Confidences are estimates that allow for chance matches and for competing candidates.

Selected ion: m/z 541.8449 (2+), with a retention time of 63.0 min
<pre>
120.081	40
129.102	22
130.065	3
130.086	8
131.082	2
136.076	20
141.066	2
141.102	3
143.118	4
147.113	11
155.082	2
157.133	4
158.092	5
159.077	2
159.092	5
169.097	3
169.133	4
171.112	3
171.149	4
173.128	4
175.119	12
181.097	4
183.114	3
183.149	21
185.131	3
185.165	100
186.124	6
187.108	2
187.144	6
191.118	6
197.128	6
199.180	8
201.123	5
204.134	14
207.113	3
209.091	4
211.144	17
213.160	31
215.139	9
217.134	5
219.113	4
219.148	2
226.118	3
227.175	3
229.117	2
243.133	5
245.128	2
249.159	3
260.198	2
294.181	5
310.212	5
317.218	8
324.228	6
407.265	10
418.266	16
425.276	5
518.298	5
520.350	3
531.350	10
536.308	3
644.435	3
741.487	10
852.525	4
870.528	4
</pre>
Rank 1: VIEPIITLGK
Conf.: 99%
PTMs: none
Calculated monoisotopic mass: 1081.6747 Da
Precursor mass error: +0.5 ppm
Bonds covered: 8 of 9
Protein: Large ribosomal subunit protein bL17 (rplQ, A0A5S4EKZ6)
Location: 47-56
Neutral mass: 1081.675 Da
Residues whose order the peaks leave open: V1-I2
Fragment ions: 129.102 -> y1-H2O | 130.086 -> y1-NH3 | 143.118 -> int(LG-CO) | 147.113 -> y1 | 171.112 -> int(LG) | 183.149 -> int(PI-CO) | 185.165 -> a2 | 186.124 -> y2-H2O | 187.108 -> y2-NH3 | 187.144 -> int(IT-CO) | 197.128 -> int(IT-H2O) | 199.180 -> int(II-CO) | 204.134 -> y2 | 211.144 -> int(PI) | 213.160 -> b2 | 215.139 -> int(IT) | 227.175 -> int(II) | 243.133 -> int(IE) | 317.218 -> y3 | 324.228 -> int(PII) | 418.266 -> y4 | 425.276 -> int(PIIT) | 531.350 -> y5 | 644.435 -> y6 | 741.487 -> y7 | 852.525 -> y8-H2O | 870.528 -> y8

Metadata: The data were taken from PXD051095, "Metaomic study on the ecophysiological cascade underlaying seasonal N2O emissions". Protease: trypsin. MS2 spectra: HCD, acquired on Q Exactive Plus.